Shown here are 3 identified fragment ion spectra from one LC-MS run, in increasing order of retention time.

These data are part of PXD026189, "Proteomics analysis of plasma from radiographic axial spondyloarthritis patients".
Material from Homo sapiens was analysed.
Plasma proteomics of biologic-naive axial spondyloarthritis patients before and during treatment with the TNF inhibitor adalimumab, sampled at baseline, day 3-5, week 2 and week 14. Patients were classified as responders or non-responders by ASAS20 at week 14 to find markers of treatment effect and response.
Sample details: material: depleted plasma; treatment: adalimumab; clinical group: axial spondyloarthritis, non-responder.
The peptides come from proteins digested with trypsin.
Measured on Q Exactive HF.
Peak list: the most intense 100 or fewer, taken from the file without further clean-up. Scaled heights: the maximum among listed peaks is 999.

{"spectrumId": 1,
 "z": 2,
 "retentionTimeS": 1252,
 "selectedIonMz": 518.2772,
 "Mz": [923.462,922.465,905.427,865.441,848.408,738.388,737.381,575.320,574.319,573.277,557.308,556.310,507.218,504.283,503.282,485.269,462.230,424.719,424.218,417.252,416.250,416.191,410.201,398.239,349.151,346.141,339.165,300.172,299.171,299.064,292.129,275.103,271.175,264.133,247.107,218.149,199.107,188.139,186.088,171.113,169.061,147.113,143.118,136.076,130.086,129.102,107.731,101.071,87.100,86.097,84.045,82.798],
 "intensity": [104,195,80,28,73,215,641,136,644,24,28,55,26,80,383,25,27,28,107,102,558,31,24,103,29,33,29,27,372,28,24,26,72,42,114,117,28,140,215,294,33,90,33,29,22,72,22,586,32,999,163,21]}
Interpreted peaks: 147.113 y1 +K, 218.149 y2 +A, 416.250 y4 +PT, 503.282 y5 +S, 574.319 y6 +A, 737.381 y7 +Y, 865.441 y8 +Q, 922.465 y9 +G, 171.113 b2 +LG, 299.171 b3 +Q, 462.230 b4 +Y, 129.102 y1-H2O, 130.086 y1-NH3, 398.239 y4-H2O, 485.269 y5-H2O, 556.310 y6-H2O, 848.408 y8-NH3, 424.218 y8-H2O²⁺, 905.427 y9-NH3, 143.118 a2, 271.175 a3, 186.088 internal GQ, 199.107 internal PT, 264.133 internal QY-CO, 292.129 internal QY, 349.151 internal GQY, 84.045 Imm-Q-NH3, 86.097 Imm-L/I, 101.071 Imm-Q, 136.076 Imm-Y, 87.100 Imm-L/I M+1, 300.172 b3 M+1, 417.252 y4 M+1, 424.719 y8-H2O²⁺ M+1, 504.283 y5 M+1, 557.308 y6-H2O M+1, 575.320 y6 M+1, 738.388 y7 M+1, 923.462 y9 M+1
Rank 1: LGQYASPTAK, 0.99
Chemical formula: C46H74N12O15
Cleavages seen: 8 of 9

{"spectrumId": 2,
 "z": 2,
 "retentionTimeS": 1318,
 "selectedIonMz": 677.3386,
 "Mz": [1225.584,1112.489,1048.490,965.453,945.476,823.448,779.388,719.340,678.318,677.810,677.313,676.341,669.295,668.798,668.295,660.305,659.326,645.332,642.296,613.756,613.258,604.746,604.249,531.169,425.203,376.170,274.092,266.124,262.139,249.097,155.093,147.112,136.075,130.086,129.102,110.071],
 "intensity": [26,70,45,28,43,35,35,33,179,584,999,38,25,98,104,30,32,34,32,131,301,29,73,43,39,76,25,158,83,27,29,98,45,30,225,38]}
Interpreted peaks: 147.112 y1 +K, 262.139 y2 +D, 425.203 y3 +Y, 779.388 y7, 965.453 y9 +AD, 1112.489 y10 +M[Oxidation], 1225.584 y11 +I, 719.340 b7, 129.102 y1-H2O, 130.086 y1-NH3, 1048.490 y10-CH4SO, 136.075 Imm-Y
Rank 1: KIM[Oxidation]ADSGPIYDK, 0.99
Chemical formula: C59H96N14O20S
Cleavages seen: 8 of 11
Source protein: Thrombospondin-1 (THBS1, P07996)
Taxon: Homo sapiens

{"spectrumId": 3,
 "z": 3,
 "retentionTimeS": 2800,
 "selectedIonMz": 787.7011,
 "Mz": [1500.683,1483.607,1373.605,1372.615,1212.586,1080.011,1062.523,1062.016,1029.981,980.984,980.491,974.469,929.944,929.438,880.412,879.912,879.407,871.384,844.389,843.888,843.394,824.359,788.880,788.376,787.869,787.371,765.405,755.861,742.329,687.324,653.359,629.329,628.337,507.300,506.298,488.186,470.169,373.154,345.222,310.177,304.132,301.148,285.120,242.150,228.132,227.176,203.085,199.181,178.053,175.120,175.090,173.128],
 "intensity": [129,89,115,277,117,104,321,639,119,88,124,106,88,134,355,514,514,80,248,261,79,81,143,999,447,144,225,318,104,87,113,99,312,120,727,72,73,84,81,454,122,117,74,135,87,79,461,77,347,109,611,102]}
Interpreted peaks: 310.177 y2 +YK, 506.298 y4 +PV, 653.359 y5 +F, 1212.586 y10, 1372.615 y11 +C[Carbamidomethyl], 1500.683 y12 +Q, 843.888 y14²⁺ +SV, 879.407 y15²⁺ +A, 1080.011 y19²⁺, 203.085 b2 +AM, 304.132 b3 +T, 742.329 y12-NH3²⁺, 373.154 b4-H2O, 488.186 b5-NH3, 843.394 b9-H2O, 175.090 a2, 228.132 internal VQ, 301.148 internal SNV, 507.300 y4 M+1, 844.389 y14²⁺ M+1, 879.912 y15²⁺ M+1, 880.412 y15²⁺ M+2
Rank 1: AMTSNVASVQC[Carbamidomethyl]DNSDKFPVYK, 0.99
Chemical formula: C100H157N27O35S2
Cleavages seen: 10 of 20
Source protein: Platelet glycoprotein Ib alpha chain (GP1BA, P07359)
Taxon: Homo sapiens